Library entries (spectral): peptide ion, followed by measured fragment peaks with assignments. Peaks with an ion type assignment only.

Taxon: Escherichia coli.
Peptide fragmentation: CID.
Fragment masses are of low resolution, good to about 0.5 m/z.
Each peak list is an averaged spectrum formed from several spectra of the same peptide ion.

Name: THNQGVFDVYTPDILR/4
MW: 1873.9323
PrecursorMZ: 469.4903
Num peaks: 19
269.70 8 b5++
288.10 5 y2
307.40 42 y5++
319.30 27 b6++
392.60 11 b7++
499.70 21 b9++
516.30 5 y4
538.20 9 b5
572.40 21 b10-H2O++
581.40 37 b10++
610.90 100 y10-H2O++
613.30 41 y5
614.40 21 y5 iso1
620.10 71 y10++
632.20 21 b11++
637.40 17 b6
660.50 11 y11-H2O++
737.90 5 b13++
877.60 6 y7
Estimated confidence: 99%

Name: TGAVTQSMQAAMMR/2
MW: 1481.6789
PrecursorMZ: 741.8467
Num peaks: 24
301.20 15 a4
306.30 25 y2
437.20 69 y3
438.30 18 y3 iso1
508.20 60 y4
530.10 17 a6
540.20 14 b6-H2O
579.20 42 y5
689.20 23 y6-H2O
707.40 67 y6
776.20 14 b8
838.20 64 y7
839.20 14 y7 iso1
886.40 13 b9-H2O
904.20 17 b9
925.30 77 y8
926.40 50 y8 iso1
957.40 20 b10-H2O
975.30 19 b10
976.20 14 b10 iso1
1053.40 67 y9
1054.40 15 y9 iso1
1154.40 100 y10
1155.50 58 y10 iso1
Estimated confidence: 99%

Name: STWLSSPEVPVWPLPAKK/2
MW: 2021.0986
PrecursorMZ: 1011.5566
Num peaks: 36
357.10 6 b3-H2O
375.10 6 b3
443.30 19 y4
444.30 5 y4 iso1
470.20 5 b4-H2O
488.20 8 b4
644.20 8 b6-H2O
653.30 38 y6
654.40 8 y6 iso1
662.20 4 b6
680.80 6 y12++
724.30 4 y13++
768.00 12 y14++
821.30 4 y7-H2O
824.50 13 y15++
839.30 26 y7
840.30 9 y7 iso1
917.30 11 y16++
969.10 15 b9-H2O
970.20 6 b9-H2O iso1
987.30 16 b9
988.20 7 b9 iso1
1035.40 55 y9
1036.40 25 y9 iso1
1134.40 14 y10
1135.50 8 y10 iso1
1183.20 4 b11
1263.50 4 y11
1360.40 100 y12
1361.40 60 y12 iso1
1369.30 6 b12
1370.30 4 b12 iso1
1447.40 28 y13
1448.40 17 y13 iso1
1534.50 27 y14
1535.50 16 y14 iso1
Estimated confidence: 99%